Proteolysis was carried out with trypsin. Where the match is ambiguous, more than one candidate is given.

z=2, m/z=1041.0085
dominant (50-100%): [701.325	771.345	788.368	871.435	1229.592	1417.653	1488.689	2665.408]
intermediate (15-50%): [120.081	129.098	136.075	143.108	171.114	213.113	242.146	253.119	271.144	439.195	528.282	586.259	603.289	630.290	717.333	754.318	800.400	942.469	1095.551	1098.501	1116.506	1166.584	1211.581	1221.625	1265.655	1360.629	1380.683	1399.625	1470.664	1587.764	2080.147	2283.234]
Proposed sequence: GAAAANFNAPGSSLMGAVAAVAY, high
Modifications: none
Explained peaks: 253.119 = y2 | 603.289 = b7 | 717.333 = b8 | 788.368 = b9 | 1116.506 = b13 | 1229.592 = b14 | 1360.629 = b15 | 1417.653 = b16 | 1488.689 = b17 | 1587.764 = b18 | 439.195 = b6-17 | 586.259 = b7-17 | 771.345 = b9-17 | 1098.501 = b13-18 | 1211.581 = b14-18 | 171.114 = internal AV | 120.081 = Imm-F | 136.075 = Imm-Y